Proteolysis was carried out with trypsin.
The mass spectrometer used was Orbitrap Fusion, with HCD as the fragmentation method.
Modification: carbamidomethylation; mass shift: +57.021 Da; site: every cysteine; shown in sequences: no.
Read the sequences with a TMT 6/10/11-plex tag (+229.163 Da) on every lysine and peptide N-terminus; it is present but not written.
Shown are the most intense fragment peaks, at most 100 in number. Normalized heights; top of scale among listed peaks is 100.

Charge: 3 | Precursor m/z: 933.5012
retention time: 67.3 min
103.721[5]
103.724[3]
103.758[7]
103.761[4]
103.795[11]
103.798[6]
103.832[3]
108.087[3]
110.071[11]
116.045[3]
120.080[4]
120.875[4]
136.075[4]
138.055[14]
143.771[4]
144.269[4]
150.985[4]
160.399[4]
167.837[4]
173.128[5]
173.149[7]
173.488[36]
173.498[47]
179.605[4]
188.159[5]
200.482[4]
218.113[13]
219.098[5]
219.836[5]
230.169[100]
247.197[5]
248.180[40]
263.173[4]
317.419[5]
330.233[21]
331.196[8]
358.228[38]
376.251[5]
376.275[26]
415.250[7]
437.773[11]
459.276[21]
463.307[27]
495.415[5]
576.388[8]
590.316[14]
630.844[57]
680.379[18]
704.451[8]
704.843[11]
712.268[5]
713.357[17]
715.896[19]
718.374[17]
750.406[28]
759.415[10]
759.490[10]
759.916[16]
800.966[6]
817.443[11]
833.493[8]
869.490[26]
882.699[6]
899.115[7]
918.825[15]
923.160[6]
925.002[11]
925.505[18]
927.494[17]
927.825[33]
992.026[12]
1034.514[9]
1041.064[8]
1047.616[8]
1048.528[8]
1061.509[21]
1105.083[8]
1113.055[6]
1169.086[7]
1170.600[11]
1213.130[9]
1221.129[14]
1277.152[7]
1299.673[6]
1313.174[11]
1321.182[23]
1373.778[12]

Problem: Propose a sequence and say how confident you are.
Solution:
1. QTMQVDEHARPQTTLEQLSK (confidence 99%)

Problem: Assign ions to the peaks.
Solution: 376.275 is y1, 463.307 is y2, 576.388 is y3, 704.451 is y4, 833.493 is y5, 1047.616 is y7, 1373.778 is y10, 800.966 is y12(2+), 869.490 is y13(2+), 1041.064 is y16(2+), 1105.083 is y17(2+), 1170.600 is y18(2+), 1221.129 is y19(2+), 358.228 is b1, 459.276 is b2, 590.316 is b3, 718.374 is b4, 817.443 is b5, 1061.509 is b7, 713.357 is b10(2+), 925.002 is y14-H2O(2+), 925.505 is y14-NH3(2+), 704.843 is b10-NH3(2+), 330.233 is a1, 927.494 is precursor-H2O(3+), 927.825 is precursor-NH3(3+), 110.071 is immonium H, 230.169 is intact tag

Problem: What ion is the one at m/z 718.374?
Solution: m/z 718.374 is b4: the first 4 residues (QTMQ), charge 1+.

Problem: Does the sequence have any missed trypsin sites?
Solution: There are none.